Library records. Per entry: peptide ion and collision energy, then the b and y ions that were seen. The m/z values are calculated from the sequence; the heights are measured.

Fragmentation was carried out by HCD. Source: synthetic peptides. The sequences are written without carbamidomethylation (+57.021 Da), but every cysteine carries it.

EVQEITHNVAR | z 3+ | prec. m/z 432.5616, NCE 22
525.764 <100> [b9++]
470.254 <77> [y8++]
349.191 <50> [y6++]
534.283 <49> [y9++]
405.733 <48> [y7++]
298.667 <12> [y5++]
459.267 <8> [y4]
229.118 <5> [b2]
697.374 <5> [y6]
246.156 <4> [y2]
596.326 <4> [y5]
583.817 <3> [y10++]
175.119 <2> [y1]
345.224 <2> [y3]
810.458 <2> [y7]

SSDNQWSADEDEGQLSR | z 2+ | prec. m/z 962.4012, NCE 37
1206.523 <100> [y11]
689.358 <69> [y6]
933.427 <48> [y8]
1392.603 <46> [y12]
560.315 <43> [y5]
1119.491 <42> [y10]
1048.454 <37> [y9]
804.385 <25> [y7]
404.141 <22> [b4]
175.119 <21> [y1]
262.151 <18> [y2]
375.235 <16> [y3]
532.200 <15> [b5]
175.071 <14> [b2]
290.098 <10> [b3]
718.279 <4> [b6]
503.294 <3> [y4]

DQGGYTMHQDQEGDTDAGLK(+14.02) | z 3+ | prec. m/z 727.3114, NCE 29
968.921 <100> [y18++]
244.093 <30> [b2]
790.394 <20> [y8]
830.368 <15> [y15++]
940.410 <14> [y17++]
402.271 <13> [y4]
714.323 <13> [y13++]
618.346 <10> [y6]
911.899 <10> [y16++]
919.437 <9> [y9]
779.844 <6> [y14++]
1162.522 <6> [y11]
301.114 <5> [b3]
1290.581 <5> [y12]
733.373 <4> [y7]
890.346 <4> [b8]
1047.495 <4> [y10]
331.234 <3> [y3]
517.298 <3> [y5]
1018.405 <3> [b9]
161.128 <2> [y1]
358.136 <2> [b4]
1427.640 <2> [y13]
521.199 <1> [b5]
1133.432 <1> [b10]

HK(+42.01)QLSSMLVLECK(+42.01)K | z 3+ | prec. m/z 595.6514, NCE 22
719.376 <100> [y5]
484.255 <66> [b8++]
533.789 <63> [b9++]
606.292 <62> [y4]
818.444 <59> [y6]
854.419 <52> [b7]
967.503 <51> [b8]
477.249 <23> [y3]
360.191 <20> [y5++]
723.378 <20> [b6]
1066.571 <20> [b9]
427.713 <19> [b7++]
409.726 <17> [y6++]
931.528 <17> [y7]
590.331 <14> [b10++]
466.268 <11> [y7++]
819.921 <8> [b13++]
147.113 <6> [y1]
654.853 <5> [b11++]
317.218 <4> [y2]
549.314 <4> [b4]
636.346 <4> [b5]
362.193 <3> [b6++]
303.649 <1> [y4++]
318.677 <1> [b5++]
575.304 <1> [y9++]

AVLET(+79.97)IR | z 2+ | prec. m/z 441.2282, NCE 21
711.344 <100> [y5]
356.175 <43> [y5++]
171.113 <40> [b2]
598.260 <21> [y4]
405.710 <7> [y6++]
288.203 <6> [y2]
284.197 <5> [b3]
175.119 <4> [y1]
469.217 <4> [y3]
810.412 <2> [y6]
413.239 <1> [b4]

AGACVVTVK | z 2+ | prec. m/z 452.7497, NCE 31
705.396 <100> [y6]
545.366 <88> [y5]
129.066 <70> [b2]
446.297 <57> [y4]
347.229 <56> [y3]
833.455 <44> [y8]
353.202 <42> [y6++]
147.113 <41> [y1]
776.433 <36> [y7]
246.181 <21> [y2]
200.103 <18> [b3]
388.720 <9> [y7++]
360.134 <6> [b4]
459.202 <4> [b5]

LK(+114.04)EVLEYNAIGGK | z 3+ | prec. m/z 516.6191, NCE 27
722.383 <100> [y7]
584.340 <91> [b4]
559.320 <81> [y6]
826.467 <74> [b6]
697.424 <63> [b5]
261.156 <58> [y3]
851.426 <57> [y8]
445.277 <53> [y5]
374.240 <41> [y4]
361.695 <18> [y7++]
485.272 <17> [b3]
989.530 <14> [b7]
204.134 <9> [y2]
243.140 <9> [b3++]
356.229 <8> [b2]
587.809 <8> [b9++]
147.113 <7> [y1]
413.737 <5> [b6++]
964.510 <5> [y9]
1174.610 <4> [b9]

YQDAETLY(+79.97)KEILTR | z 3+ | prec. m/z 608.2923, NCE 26
766.374 <100> [y12++]
608.820 <19> [y9++]
292.129 <17> [b2]
708.860 <14> [y11++]
389.251 <5> [y3]
673.342 <5> [y10++]
830.403 <5> [y13++]
276.167 <3> [y2]
407.156 <3> [b3]
558.297 <3> [y8++]
631.377 <3> [y5]
1002.502 <3> [y7]
175.119 <2> [y1]
501.755 <2> [y7++]
502.335 <2> [y4]
759.472 <2> [y6]
661.271 <1> [b10++]

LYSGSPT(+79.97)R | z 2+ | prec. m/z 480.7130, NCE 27
684.271 <100> [y6]
277.155 <32> [b2]
847.335 <16> [y7]
597.239 <12> [y5]
175.119 <6> [y1]
364.187 <5> [b3]
424.171 <3> [y7++]
453.186 <3> [y3]
540.218 <3> [y4]
342.639 <1> [y6++]